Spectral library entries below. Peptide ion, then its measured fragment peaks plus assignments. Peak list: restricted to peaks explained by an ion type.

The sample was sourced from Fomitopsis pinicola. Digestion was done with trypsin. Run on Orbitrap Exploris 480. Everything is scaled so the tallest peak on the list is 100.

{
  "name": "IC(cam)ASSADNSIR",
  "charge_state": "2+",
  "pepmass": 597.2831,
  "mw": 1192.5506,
  "peaks": {"175.119": [9, "y1"], "204.080": [24, "internal C(cam)A-CO"], "232.076": [10, "internal C(cam)A"], "246.128": [16, "a2"], "274.122": [30, "b2"], "489.276": [27, "y4"], "604.304": [13, "y5"], "762.375": [22, "y7"], "849.403": [67, "y8"], "920.446": [100, "y9"], "1080.456": [20, "y10"]}
}
Match confidence: high, 99%

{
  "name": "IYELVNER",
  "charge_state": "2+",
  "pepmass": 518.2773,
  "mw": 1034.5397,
  "peaks": {"136.076": [100, "Imm-Y"], "175.120": [12, "y1"], "249.160": [13, "a2"], "277.154": [4, "b2"], "630.357": [10, "y5"], "759.396": [19, "y6"], "922.465": [11, "y7"]}
}
Match confidence: fairly high, 95%

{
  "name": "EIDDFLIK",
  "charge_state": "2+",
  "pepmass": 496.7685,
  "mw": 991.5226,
  "peaks": {"120.081": [66, "Imm-F"], "129.102": [40, "y1-H2O"], "130.087": [50, "y1-NH3"], "147.113": [94, "y1"], "203.066": [9, "internal DD-CO"], "215.139": [100, "a2"], "225.124": [33, "b2-H2O"], "231.062": [22, "internal DD"], "260.196": [58, "y2"], "261.159": [9, "internal FL"], "263.103": [11, "internal DF"], "340.150": [13, "b3-H2O"], "373.282": [18, "y3"], "378.129": [84, "internal DDF"], "455.174": [42, "b4-H2O"], "491.211": [45, "internal IDDF"], "520.349": [37, "y4"], "602.245": [9, "b5-H2O"], "635.376": [20, "y5"], "750.401": [89, "y6"]}
}
Match confidence: high, 99%

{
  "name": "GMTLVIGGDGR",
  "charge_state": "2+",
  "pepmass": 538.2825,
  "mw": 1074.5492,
  "peaks": {"161.074": [19, "a2"], "175.119": [17, "y1"], "187.144": [23, "internal TL-CO"], "189.069": [28, "b2"], "197.127": [7, "internal TL-H2O"], "215.140": [21, "internal TL"], "232.141": [65, "y2"], "272.106": [40, "b3-H2O"], "290.117": [49, "b3"], "314.207": [9, "internal TLV"], "385.191": [19, "b4-H2O"], "403.205": [11, "b4"], "461.210": [68, "y5"], "574.294": [100, "y6"], "673.365": [72, "y7"], "786.446": [21, "y8"], "887.494": [19, "y9"]}
}
Match confidence: high, 99%